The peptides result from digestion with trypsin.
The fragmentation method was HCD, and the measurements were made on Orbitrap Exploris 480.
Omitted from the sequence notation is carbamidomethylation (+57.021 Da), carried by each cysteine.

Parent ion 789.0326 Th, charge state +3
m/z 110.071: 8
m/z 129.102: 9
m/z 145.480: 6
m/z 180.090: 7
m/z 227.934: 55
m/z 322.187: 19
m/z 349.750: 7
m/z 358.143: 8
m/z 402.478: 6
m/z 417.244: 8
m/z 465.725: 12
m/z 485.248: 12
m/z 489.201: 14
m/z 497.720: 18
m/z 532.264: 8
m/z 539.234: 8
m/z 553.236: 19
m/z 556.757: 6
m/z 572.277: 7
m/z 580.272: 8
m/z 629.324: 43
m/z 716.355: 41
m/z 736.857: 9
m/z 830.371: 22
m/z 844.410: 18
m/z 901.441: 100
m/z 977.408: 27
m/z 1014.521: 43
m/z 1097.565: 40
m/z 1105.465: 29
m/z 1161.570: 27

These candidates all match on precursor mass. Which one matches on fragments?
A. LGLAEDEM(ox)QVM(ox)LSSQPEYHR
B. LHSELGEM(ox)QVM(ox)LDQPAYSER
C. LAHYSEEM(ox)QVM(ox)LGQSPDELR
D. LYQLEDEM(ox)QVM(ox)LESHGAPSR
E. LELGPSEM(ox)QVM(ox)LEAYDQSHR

C, namely LAHYSEEM(ox)QVM(ox)LGQSPDELR. Count the b and y ions that match: 0 for A, 0 for B, 16 for C, 0 for D and 0 for E.

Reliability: 99%
Marked peaks:
417.244 y3
532.264 y4
629.324 y5
716.355 y6
844.410 y7
901.441 y8
1014.521 y9
1161.570 y10
322.187 b3
485.248 b4
572.277 b5
830.371 b7
977.408 b8
489.201 b8++
1105.465 b9
553.236 b9++
1097.565 y10-CH4SO
110.071 imm H